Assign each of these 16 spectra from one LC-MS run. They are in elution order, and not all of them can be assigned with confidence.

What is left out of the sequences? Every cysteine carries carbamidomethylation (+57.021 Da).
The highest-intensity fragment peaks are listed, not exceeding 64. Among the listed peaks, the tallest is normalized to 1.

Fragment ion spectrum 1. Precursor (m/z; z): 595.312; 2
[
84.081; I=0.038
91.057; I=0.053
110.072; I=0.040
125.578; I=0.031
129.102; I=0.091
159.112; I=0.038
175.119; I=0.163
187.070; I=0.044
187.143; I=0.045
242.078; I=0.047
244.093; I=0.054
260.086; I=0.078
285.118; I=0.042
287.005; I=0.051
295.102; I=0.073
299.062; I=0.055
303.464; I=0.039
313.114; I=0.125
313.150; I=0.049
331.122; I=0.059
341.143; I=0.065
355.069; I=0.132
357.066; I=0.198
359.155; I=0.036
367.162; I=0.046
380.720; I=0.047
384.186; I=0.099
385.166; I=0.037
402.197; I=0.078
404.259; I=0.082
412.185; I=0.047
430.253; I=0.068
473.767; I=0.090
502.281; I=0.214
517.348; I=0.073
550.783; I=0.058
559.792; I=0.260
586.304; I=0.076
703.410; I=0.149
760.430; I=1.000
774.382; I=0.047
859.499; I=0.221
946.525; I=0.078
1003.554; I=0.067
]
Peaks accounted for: no assignments
Peptide: no peptide assigned

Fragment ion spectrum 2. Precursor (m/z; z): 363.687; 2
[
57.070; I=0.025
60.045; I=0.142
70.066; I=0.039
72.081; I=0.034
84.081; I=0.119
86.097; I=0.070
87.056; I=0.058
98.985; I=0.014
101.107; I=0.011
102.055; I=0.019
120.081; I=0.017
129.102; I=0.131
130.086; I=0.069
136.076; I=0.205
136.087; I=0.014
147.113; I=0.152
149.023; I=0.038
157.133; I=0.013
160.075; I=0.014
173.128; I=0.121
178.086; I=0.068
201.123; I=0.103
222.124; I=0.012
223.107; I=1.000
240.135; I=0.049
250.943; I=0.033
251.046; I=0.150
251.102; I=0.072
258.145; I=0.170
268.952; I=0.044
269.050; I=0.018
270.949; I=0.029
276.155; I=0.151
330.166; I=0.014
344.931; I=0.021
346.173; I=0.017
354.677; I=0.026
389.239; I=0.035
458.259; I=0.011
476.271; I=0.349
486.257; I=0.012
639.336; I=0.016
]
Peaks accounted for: no assignments
Peptide: no confident match

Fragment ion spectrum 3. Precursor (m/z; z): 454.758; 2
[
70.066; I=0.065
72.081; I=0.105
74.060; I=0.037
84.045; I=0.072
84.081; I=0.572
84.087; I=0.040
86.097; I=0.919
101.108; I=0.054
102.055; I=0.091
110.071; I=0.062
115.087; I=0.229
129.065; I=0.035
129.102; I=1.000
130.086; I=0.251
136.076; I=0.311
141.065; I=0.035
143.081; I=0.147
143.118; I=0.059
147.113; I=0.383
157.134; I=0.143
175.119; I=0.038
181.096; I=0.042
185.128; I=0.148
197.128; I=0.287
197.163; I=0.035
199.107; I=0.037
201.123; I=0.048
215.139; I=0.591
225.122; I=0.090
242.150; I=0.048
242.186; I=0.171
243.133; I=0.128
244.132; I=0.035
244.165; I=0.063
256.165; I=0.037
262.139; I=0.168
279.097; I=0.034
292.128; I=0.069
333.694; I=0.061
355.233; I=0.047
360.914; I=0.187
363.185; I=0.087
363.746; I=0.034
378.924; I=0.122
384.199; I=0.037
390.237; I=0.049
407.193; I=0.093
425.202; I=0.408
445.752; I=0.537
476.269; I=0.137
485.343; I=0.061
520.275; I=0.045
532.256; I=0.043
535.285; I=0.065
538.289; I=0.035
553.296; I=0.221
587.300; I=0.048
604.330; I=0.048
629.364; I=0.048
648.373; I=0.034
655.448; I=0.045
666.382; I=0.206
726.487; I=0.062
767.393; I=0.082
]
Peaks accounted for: Imm-E-H2O 84.045 | Imm-K-NH3 84.081 | Imm-L/I 86.097 | Imm-K 101.108 | a1 102.055 | y1-H2O 129.102 | y1-NH3 130.086 | Imm-Y 136.076 | y1 147.113 | a2 215.139 | b2-H2O 225.122 | internal-LK 242.186 | b2 243.133 | y2-H2O 244.132 | y2 262.139 | internal-YD 279.097 | y5++ 333.694 | y6++ 390.237 | y3-H2O 407.193 | y3 425.202 | parent-H2O++ 445.752 | internal-LKYD 520.275 | y4-H2O 535.285 | y4 553.296 | b5-H2O 629.364 | y5-H2O 648.373 | y5 666.382
Peptide: ELLKYDK
Confidence: very likely, 95%
Likely co-fragmented peptide: AAYQLSEK [z=2] - b2 143.081 | y3 363.185 | y4 476.269 | y5 604.330 | y6 767.393

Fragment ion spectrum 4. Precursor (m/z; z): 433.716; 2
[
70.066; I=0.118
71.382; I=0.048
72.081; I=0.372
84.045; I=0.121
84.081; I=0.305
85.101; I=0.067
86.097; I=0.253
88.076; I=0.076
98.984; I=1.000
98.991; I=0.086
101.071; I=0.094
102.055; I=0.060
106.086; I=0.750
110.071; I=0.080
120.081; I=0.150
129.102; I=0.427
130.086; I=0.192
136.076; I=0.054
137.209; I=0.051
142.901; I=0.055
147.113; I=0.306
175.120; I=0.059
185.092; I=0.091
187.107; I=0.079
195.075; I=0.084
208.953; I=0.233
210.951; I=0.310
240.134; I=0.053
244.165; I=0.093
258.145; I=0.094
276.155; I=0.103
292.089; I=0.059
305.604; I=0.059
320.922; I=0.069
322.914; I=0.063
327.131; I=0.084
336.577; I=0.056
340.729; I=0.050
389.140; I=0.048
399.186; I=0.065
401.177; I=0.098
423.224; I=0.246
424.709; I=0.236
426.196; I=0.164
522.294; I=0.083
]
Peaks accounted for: no assignments
Peptide: not identified

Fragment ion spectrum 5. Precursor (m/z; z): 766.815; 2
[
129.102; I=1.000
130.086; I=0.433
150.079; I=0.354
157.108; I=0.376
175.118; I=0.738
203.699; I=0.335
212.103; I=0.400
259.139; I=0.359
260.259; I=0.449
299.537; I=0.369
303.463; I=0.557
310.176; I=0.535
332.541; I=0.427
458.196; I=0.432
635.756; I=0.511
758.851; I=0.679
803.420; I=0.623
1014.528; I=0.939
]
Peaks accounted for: no assignments
Peptide: unassigned

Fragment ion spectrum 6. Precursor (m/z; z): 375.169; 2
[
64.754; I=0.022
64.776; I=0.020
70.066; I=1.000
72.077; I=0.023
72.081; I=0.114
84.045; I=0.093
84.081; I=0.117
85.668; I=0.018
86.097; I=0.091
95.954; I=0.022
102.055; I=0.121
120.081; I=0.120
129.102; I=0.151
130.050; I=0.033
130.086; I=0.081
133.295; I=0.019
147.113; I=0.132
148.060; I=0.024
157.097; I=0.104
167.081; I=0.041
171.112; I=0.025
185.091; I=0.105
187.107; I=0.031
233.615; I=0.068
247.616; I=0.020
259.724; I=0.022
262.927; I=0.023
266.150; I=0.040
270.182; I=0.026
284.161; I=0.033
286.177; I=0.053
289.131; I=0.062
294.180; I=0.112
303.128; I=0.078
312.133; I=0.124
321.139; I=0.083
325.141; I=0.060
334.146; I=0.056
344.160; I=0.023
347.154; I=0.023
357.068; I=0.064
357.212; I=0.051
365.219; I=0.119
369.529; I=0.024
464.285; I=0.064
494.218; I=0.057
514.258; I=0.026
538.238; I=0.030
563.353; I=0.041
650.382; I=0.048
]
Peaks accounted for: no assignments
Peptide: unassigned

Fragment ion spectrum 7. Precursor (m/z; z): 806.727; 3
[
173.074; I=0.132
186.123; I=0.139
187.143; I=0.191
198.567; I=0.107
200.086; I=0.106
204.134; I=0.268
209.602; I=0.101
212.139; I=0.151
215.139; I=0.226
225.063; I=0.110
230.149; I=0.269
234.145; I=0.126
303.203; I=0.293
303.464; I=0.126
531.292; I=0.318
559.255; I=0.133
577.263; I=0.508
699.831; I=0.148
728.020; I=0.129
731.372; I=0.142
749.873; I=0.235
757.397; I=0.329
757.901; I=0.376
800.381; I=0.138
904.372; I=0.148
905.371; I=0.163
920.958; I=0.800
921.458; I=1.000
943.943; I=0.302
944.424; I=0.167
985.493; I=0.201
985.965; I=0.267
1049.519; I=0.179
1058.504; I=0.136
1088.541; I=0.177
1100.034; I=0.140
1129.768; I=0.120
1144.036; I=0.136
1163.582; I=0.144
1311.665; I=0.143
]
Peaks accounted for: no assignments
Peptide: not identified
A peptide near this m/z would explain some peaks: MSTKEPDDTPVRLTDEAPMVGK [z=3] - y2 204.134 | y3 303.203 | y5 531.292 | b5 577.263 | y7 731.372 | b8 904.372

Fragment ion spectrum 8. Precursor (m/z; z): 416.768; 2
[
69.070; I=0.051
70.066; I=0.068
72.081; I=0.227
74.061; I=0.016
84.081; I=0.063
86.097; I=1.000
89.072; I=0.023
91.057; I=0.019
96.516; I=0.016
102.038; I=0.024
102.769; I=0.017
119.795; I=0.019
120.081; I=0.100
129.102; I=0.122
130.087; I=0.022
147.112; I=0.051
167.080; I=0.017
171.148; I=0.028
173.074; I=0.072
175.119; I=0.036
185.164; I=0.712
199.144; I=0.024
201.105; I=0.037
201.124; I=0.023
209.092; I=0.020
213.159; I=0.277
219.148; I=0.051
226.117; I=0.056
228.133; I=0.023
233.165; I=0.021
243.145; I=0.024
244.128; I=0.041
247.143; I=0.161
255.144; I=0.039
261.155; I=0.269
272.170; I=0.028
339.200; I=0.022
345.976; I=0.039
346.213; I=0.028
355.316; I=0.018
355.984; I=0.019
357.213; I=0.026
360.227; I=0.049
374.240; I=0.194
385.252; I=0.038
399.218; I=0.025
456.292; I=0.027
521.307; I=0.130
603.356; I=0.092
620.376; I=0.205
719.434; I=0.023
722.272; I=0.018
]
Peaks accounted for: no assignments
Peptide: unknown

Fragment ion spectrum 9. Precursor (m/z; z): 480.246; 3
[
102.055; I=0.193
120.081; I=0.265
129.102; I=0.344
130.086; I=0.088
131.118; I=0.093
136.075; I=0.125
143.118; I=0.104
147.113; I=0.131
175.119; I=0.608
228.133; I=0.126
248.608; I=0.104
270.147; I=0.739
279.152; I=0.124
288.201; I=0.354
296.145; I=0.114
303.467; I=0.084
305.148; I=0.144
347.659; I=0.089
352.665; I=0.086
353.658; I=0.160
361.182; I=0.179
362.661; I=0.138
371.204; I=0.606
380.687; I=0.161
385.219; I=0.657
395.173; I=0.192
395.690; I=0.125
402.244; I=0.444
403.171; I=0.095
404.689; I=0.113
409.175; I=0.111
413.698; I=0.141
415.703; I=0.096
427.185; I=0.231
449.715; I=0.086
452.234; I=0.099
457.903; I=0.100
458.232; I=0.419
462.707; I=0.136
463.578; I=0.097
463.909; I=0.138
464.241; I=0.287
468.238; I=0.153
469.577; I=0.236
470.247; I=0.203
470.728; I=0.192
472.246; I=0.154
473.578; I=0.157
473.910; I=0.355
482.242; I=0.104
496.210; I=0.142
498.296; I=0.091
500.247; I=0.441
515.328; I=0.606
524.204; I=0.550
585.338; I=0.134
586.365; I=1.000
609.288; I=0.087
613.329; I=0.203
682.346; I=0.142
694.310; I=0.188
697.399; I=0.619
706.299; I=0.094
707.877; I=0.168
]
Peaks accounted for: no assignments
Peptide: no confident match

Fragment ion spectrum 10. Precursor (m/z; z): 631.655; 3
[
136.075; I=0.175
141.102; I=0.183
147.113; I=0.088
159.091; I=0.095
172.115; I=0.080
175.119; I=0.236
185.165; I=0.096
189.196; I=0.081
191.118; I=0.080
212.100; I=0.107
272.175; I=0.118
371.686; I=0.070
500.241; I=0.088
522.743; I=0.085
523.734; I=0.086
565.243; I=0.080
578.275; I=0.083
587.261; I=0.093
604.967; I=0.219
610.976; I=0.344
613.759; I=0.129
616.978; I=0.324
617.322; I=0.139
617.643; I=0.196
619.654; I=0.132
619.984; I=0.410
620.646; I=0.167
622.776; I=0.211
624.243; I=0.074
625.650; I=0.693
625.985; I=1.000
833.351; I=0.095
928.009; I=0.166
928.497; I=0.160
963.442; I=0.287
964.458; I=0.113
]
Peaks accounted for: no assignments
Peptide: no peptide assigned

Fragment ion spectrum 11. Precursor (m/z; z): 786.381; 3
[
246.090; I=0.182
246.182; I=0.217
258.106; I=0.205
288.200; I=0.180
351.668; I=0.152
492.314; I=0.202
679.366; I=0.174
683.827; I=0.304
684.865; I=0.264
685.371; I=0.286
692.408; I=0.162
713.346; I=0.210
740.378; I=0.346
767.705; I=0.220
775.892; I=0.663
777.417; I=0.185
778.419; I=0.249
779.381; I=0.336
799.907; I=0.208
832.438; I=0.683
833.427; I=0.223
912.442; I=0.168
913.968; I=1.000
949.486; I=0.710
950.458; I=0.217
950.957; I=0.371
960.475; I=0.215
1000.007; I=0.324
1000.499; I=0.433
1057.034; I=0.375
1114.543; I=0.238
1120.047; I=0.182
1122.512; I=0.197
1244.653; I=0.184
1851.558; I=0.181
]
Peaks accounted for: y12++ 684.865 | y12++ 13C 685.371 | y14++ 799.907 | y16++ 950.458 | y16++ 13C 950.957 | y8 960.475 | y19++ 1122.512
Peptide: ISEQDWDDPVIVDRQDEIGK
Confidence: likely, 80%

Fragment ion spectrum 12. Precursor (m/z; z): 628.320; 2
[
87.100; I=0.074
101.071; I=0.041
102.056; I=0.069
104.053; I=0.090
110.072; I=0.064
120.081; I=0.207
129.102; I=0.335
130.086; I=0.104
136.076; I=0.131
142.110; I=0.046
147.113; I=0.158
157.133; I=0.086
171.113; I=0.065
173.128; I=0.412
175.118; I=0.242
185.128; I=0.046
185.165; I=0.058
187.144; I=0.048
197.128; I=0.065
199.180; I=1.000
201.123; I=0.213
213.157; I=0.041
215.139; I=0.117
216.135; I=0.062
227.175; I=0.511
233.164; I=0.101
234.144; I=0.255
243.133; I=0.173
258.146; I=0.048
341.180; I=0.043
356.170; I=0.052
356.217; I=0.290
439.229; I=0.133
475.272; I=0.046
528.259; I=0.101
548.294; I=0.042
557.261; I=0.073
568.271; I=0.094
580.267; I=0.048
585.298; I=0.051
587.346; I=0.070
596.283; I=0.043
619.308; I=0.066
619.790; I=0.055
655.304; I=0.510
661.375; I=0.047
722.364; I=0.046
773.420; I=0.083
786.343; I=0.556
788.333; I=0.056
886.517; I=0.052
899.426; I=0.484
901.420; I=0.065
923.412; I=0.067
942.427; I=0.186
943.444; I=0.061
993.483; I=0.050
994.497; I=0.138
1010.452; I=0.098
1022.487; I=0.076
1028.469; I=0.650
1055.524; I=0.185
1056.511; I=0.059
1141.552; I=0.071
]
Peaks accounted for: no assignments
Peptide: no confident match
A peptide near this m/z would explain some peaks: LLELMSETYR [z=2] - y1 175.118 | b2 227.175 | b3 356.217 | y3 439.229 | y4 568.271 | y5 655.304 | y6 786.343 | y7 899.426 | y8 1028.469 | y9 1141.552

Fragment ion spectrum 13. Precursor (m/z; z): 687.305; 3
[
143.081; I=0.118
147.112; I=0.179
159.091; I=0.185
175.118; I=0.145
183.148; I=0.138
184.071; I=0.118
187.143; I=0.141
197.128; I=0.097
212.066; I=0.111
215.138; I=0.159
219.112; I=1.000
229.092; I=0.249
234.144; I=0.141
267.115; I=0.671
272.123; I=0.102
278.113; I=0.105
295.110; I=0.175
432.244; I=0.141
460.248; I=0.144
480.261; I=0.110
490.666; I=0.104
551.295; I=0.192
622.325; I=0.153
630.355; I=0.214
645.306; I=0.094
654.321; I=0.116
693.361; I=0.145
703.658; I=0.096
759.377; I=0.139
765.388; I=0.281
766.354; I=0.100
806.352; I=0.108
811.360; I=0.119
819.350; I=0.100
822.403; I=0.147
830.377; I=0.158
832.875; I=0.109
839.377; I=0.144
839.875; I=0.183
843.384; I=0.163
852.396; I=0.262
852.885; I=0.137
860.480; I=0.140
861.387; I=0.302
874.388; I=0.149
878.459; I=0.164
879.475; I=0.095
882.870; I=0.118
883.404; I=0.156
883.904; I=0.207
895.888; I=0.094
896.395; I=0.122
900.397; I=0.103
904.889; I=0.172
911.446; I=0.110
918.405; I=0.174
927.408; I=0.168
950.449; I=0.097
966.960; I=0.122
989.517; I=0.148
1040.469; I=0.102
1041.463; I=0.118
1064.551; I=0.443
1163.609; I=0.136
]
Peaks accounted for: no assignments
Peptide: unassigned

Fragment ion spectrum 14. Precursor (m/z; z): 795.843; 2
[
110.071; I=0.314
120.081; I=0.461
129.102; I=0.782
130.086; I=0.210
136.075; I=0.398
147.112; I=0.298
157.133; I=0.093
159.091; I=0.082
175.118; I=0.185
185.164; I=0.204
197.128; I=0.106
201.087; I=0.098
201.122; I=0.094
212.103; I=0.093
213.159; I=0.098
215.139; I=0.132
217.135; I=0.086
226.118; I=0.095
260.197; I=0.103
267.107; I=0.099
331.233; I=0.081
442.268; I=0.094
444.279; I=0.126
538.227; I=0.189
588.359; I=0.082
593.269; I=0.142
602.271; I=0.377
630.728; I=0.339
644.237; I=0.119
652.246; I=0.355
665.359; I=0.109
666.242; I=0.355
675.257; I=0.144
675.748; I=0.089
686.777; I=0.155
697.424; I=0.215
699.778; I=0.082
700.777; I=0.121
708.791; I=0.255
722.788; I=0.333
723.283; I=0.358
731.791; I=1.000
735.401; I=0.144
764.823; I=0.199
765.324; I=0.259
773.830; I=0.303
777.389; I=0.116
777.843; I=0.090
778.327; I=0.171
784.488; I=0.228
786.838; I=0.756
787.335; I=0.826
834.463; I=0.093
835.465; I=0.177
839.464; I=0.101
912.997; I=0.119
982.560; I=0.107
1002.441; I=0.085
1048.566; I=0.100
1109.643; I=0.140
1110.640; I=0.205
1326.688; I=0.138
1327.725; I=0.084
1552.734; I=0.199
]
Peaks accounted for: no assignments
Peptide: unknown

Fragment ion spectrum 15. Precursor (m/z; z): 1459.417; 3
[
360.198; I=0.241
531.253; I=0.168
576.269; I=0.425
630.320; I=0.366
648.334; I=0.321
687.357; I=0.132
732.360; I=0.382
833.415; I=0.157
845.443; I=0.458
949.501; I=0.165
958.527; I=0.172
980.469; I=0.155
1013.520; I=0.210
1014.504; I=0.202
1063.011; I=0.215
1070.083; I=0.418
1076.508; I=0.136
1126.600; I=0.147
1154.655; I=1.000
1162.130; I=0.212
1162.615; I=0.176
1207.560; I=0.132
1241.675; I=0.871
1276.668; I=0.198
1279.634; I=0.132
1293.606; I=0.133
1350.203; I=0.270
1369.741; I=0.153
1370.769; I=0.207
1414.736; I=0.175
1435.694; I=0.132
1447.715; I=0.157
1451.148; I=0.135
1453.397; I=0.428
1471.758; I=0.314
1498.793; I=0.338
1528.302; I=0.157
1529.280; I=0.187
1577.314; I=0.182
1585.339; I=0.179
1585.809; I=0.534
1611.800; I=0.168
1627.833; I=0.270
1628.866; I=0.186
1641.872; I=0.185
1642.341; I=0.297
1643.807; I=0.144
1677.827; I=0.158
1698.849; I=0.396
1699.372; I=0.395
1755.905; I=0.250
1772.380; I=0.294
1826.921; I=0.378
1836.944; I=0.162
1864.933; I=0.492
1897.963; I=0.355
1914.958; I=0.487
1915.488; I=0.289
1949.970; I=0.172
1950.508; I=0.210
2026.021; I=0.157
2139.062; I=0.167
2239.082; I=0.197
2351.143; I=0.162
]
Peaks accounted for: no assignments
Peptide: unassigned

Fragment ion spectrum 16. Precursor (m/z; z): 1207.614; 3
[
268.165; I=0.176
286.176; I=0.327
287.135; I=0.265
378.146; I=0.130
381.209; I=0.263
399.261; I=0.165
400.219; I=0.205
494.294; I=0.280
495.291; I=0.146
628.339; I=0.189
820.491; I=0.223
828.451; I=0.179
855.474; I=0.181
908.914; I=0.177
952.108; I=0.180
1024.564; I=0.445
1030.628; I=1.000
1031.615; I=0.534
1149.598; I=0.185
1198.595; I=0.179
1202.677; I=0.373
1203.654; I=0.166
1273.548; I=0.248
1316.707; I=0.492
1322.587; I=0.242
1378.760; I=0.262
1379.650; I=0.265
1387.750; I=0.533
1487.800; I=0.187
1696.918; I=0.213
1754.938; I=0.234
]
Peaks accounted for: no assignments
Peptide: unidentified

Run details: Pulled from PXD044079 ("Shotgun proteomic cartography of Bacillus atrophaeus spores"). Organism: Bacillus atrophaeus ATCC 9372. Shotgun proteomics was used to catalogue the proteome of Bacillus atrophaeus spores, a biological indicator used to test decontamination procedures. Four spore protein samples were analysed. Sample conditions: strain: ATCC 9372; material: spores; extract: SDS-PAGE single band, trypsin digest. Digestion protease: trypsin. Spectra from Q Exactive HF.